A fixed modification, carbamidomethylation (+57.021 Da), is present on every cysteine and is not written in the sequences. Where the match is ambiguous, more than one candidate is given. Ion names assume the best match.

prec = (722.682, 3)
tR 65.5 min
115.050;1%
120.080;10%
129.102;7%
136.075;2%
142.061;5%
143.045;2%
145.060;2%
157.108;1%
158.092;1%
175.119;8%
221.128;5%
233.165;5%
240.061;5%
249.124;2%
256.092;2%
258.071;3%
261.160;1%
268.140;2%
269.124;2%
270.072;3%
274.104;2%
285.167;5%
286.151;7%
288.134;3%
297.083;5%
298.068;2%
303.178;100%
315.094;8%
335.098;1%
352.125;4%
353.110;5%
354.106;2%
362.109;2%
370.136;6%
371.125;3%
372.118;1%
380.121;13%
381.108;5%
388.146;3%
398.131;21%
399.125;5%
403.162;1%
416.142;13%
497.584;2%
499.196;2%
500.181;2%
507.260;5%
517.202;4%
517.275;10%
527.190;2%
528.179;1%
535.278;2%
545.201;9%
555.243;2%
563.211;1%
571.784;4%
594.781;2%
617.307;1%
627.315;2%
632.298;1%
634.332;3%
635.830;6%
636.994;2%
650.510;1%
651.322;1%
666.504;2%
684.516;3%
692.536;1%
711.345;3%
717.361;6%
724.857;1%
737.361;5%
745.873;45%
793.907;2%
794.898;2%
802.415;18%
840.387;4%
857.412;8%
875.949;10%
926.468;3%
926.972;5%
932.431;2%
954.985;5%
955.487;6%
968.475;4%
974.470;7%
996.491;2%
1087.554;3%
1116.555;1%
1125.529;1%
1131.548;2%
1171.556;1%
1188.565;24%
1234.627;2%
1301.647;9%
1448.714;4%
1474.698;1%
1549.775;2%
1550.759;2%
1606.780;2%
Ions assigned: [(175.119, "y1 +R"), (303.178, "y2 +Q"), (517.275, "y4 +VD"), (632.298, "y5 +D"), (857.412, "y7 +PQ"), (507.260, "y8²⁺ +R"), (571.784, "y9²⁺ +E"), (635.830, "y10²⁺ +K"), (717.361, "y11²⁺ +Y"), (745.873, "y12²⁺ +G"), (802.415, "y13²⁺ +I"), (875.949, "y14²⁺ +F"), (926.468, "y15²⁺ +T"), (954.985, "y16²⁺ +G"), (636.994, "y16³⁺"), (143.045, "b1 +(fo)-N"), (258.071, "b2 +D"), (315.094, "b3 +G"), (416.142, "b4 +T"), (563.211, "b5 +F"), (932.431, "b16²⁺"), (157.108, "y1-H2O"), (158.092, "y1-NH3"), (285.167, "y2-H2O"), (286.151, "y2-NH3"), (840.387, "y7-NH3"), (996.491, "y8-NH3"), (1125.529, "y9-NH3"), (627.315, "y10-NH3²⁺"), (737.361, "y12-NH3²⁺"), (793.907, "y13-NH3²⁺"), (240.061, "b2-H2O"), (297.083, "b3-H2O"), (298.068, "b3-NH3"), (398.131, "b4-H2O"), (545.201, "b5-H2O"), (115.050, "a1"), (388.146, "a4"), (221.128, "internal TF-CO"), (233.165, "internal FI-CO"), (249.124, "internal TF"), (256.092, "internal DGT-H2O"), (261.160, "internal FI"), (274.104, "internal DGT"), (555.243, "internal PQDVD"), (120.080, "immonium F"), (136.075, "immonium Y"), (926.972, "y15²⁺+i"), (955.487, "y16²⁺+i")]
Candidate: (fo)-NDGTFIGYKERPQDVDQR
How sure: probable
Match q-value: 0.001; Taxon: Homo sapiens; Order taken from the database: P12-Q13, V15-D16

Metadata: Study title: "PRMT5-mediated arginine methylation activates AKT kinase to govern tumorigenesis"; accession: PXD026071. Source species: Homo sapiens. HA-AKT1 immunoprecipitated from transfected HEK293T cells, SDS-PAGE band excised, trypsin digested; EASY nLC 1200, C18 50 cm column, 180 min gradient; Orbitrap Fusion Lumos DDA with HCD; MaxQuant search. Sample conditions: strain: HEK293T; material: cells; genotype: HA-AKT1 overexpression; time: 48 h post transfection; extract: HA immunoprecipitation, AKT1 gel band. The protein sample was treated with trypsin for digestion. MS2 spectra: HCD, acquired on Orbitrap Fusion Lumos.